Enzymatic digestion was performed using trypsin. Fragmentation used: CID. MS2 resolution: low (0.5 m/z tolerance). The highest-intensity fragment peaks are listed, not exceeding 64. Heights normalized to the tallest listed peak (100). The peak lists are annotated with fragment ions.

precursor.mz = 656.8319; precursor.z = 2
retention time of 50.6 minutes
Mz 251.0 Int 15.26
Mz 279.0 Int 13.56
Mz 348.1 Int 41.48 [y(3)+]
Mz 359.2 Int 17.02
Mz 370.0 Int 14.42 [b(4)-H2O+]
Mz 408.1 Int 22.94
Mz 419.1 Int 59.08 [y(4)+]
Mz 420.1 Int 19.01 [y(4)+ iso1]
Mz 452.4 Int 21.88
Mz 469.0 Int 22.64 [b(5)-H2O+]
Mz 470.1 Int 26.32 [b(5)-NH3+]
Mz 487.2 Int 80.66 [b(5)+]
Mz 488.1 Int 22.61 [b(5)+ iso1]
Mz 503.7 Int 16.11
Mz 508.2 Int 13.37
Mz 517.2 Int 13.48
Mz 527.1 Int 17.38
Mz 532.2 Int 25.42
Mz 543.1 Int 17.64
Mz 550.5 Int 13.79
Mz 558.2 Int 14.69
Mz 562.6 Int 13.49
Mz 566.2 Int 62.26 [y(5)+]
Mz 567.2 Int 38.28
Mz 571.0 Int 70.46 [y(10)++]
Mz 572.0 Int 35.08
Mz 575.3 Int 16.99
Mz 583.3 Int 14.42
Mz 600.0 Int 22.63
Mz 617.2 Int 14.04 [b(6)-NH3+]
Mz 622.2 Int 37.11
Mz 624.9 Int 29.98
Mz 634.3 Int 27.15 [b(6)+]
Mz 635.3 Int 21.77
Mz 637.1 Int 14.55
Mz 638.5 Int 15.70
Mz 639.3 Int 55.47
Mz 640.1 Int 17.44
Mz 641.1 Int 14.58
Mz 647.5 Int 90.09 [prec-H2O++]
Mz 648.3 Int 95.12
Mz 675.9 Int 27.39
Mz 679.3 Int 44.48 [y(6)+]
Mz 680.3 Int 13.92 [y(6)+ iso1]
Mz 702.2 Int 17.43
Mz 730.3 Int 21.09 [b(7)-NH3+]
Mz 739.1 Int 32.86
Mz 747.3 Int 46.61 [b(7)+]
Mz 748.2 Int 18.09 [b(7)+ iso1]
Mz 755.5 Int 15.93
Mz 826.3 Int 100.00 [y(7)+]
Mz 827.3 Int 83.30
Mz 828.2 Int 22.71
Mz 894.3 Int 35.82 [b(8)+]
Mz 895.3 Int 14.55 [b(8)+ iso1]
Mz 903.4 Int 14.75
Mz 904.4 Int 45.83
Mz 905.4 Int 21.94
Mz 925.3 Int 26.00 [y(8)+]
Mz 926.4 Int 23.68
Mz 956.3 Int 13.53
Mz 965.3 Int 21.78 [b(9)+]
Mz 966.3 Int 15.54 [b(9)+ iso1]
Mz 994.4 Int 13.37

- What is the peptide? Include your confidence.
  GDSQVFLFANSK
How sure: 99%

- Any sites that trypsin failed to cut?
  The peptide contains none.

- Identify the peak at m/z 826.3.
  Ion y(7)+ is the peak at m/z 826.3: the last 7 residues (FLFANSK), charge 1+.

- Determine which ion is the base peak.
  The peak at m/z 826.3 comes from y(7)+, that is, the last 7 residues (FLFANSK), charge 1+.